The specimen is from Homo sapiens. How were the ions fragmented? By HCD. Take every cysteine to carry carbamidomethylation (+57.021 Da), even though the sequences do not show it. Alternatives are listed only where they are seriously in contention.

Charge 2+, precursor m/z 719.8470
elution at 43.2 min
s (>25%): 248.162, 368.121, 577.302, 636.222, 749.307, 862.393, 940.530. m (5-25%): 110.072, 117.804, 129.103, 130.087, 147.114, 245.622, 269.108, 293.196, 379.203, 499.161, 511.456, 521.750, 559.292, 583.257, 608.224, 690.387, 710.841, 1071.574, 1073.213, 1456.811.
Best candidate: DDHMHLIPTMTK
Confidence in the match: high, 99%
Also possible: none in contention
Modifications: none
Precursor error: +3.5 ppm
Matched intensity: 88%
Bond coverage: 8 of 11
From protein: Protein FAM136A (FAM136A, Q96C01)
Precursor neutral mass: 1437.679 Da
Order not shown by the fragments: D1-H3, P8-T9
Explained peaks:
147.114  y(1) +K
248.162  y(2) +T
379.203  y(3) +M
577.302  y(5) +PT
690.387  y(6) +I
940.530  y(8) +HL
1071.574  y(9) +M
368.121  b(3) +DDH
499.161  b(4) +M
636.222  b(5) +H
749.307  b(6) +L
862.393  b(7) +I
129.103  y(1)-18
130.087  y(1)-17
559.292  y(5)-18
608.224  a(5)
710.841  parent-18(2+)
269.108  HM internal
110.072  immonium H